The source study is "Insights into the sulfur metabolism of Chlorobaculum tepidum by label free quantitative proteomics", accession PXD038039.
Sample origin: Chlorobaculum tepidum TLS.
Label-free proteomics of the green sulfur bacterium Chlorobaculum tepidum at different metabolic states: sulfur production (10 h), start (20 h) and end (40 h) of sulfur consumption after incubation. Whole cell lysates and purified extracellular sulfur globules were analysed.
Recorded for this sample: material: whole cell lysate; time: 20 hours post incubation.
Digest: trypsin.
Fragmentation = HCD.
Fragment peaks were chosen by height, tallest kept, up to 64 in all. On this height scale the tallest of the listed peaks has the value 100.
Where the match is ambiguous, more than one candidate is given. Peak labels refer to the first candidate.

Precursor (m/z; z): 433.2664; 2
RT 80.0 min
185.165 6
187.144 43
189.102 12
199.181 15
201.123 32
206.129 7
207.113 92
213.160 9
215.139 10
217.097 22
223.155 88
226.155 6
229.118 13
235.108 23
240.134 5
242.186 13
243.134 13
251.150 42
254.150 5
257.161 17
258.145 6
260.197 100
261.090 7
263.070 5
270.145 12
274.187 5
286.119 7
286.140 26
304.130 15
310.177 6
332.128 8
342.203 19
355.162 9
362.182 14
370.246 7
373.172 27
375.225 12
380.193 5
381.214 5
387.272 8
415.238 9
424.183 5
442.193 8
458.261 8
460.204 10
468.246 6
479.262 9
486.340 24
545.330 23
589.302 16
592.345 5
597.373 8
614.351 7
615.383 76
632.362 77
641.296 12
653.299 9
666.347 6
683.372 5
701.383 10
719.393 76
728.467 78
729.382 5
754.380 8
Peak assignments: 274.19 (y2 +VR), 387.27 (y3 +I), 486.34 (y4 +V), 615.38 (y5 +E), 728.47 (y6 +L), 251.15 (b2 +HL), 380.19 (b3 +E), 479.26 (b4 +V), 240.13 (b4²⁺), 592.35 (b5 +I), 257.16 (y2-NH3), 370.25 (y3-NH3), 597.37 (y5-H2O), 362.18 (b3-H2O), 223.16 (a2), 342.20 (int. LEV)
Peptide: HLEVIVR
Probability correct: 99%
Calculated mass: 864.5181 Da
Source protein: DNA-directed RNA polymerase subunit beta' (rpoC, Q8KG14)
Residues whose order the peaks leave open: V6-R7
Probable co-eluting peptide: FSSIGDLK, 2+, precursor 433.73. Ions: 235.11 (b2), 260.20 (y2), 375.23 (y3), 545.33 (y5), 632.36 (y6), 719.39 (y7)